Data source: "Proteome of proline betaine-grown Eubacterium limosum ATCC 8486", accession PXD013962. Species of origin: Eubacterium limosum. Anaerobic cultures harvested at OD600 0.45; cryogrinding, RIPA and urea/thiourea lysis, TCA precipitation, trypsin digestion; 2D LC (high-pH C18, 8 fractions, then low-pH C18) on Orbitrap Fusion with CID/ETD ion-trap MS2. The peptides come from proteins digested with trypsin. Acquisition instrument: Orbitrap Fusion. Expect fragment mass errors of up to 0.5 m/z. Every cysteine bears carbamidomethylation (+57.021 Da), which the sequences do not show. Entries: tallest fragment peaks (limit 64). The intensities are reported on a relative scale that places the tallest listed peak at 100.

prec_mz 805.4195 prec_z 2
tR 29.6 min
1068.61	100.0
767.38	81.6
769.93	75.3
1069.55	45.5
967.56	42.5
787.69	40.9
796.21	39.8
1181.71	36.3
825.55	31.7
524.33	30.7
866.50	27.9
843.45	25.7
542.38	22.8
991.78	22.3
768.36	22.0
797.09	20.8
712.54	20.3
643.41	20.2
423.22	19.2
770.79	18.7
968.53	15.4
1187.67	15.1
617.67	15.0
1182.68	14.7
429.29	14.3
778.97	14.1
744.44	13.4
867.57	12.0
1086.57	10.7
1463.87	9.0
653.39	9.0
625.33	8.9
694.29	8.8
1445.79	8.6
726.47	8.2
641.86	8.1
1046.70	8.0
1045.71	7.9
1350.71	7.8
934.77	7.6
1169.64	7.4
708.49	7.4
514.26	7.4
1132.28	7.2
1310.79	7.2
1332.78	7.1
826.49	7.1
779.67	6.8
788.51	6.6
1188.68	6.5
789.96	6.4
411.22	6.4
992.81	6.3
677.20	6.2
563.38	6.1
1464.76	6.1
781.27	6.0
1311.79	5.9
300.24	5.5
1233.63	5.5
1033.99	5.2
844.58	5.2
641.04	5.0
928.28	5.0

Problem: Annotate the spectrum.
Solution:
ion	m/z
y3 +YLK	423.22
y4 +T	524.33
y5 +E	653.39
y6 +N	767.38
y7 +V	866.50
y8 +T	967.56
y9 +T	1068.61
y10 +I	1181.71
y11 +E	1310.79
y12^2 +L	712.54
b3 +GEL	300.24
b4 +E	429.29
b5 +I	542.38
b6 +T	643.41
b7 +T	744.44
b8 +V	843.45
b10 +NE	1086.57
b11 +T	1187.67
b12 +Y	1350.71
b13 +L	1463.87
b4-H2O	411.22
b6-H2O	625.33
b7-H2O	726.47
b8-H2O	825.55
b11-H2O	1169.64
b12-H2O	1332.78
b13-H2O	1445.79
a5	514.26
prec-H2O^2	796.21
y6 iso1	768.36
b8 iso1	844.58
y7 iso1	867.57
y8 iso1	968.53
y9 iso1	1069.55
y10 iso1	1182.68
b11 iso1	1188.68
y11 iso1	1311.79
b13 iso1	1464.76

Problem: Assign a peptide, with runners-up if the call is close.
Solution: GELEITTVNETYLK
Certainty: secure

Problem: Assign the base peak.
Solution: m/z: 1068.61 | Ion: y9 | Description: the last 9 residues (TTVNETYLK), charge 1+

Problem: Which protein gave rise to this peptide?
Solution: Glucose-1-phosphate thymidylyltransferase (rfbA, A0AAC9QTH1), residues 193 to 206.

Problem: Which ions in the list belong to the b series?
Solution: b3, b4, b5, b6, b7, b8, b10, b11, b12 and b13.